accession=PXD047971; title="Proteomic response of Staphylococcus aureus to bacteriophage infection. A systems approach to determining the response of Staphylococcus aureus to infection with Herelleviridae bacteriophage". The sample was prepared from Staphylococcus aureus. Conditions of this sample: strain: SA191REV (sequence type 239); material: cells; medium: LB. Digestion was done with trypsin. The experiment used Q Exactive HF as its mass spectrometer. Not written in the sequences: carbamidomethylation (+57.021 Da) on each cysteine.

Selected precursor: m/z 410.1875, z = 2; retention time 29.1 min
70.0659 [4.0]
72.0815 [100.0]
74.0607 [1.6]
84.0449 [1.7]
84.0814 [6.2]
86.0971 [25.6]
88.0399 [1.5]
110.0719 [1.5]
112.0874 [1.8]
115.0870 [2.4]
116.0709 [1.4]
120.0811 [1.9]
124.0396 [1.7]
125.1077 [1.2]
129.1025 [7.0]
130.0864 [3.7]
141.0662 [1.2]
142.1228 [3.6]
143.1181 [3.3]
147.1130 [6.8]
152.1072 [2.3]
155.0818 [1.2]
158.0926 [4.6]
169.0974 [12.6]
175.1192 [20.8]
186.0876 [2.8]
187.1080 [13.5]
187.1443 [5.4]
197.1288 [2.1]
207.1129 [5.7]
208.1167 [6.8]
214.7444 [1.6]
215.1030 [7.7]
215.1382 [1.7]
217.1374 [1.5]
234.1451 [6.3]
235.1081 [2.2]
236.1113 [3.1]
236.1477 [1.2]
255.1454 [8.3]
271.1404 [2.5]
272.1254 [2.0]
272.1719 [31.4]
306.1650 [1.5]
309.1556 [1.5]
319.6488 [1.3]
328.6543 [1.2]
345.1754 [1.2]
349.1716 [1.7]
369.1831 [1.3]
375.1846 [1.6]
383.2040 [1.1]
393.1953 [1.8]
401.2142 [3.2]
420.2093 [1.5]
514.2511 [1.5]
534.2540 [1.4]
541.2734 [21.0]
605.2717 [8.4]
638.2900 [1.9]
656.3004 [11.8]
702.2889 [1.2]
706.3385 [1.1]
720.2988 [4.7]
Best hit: VDGM[Oxidation]EPR - 99%
PTMs: oxidation on M4 | Formula: C32H54N10O13S | Mass error: +1.5 ppm | Explained intensity: 63% | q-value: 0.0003 | Order taken from the database: none
Ions assigned:
70.0659	imm(P)
72.0815	imm(V)
84.0449	imm(E-H2O)
88.0399	imm(D)
112.0874	imm(R-NH3)
158.0926	y(1)-NH3
175.1192	y(1)
187.1080	a(2)
215.1030	b(2)
255.1454	y(2)-NH3
272.1254	b(3)
272.1719	y(2)
383.2040	y(3)-H2O
401.2142	y(3)
541.2734	y(5)-CH4SO
605.2717	y(5)
656.3004	y(6)-CH4SO
702.2889	y(6)-H2O
720.2988	y(6)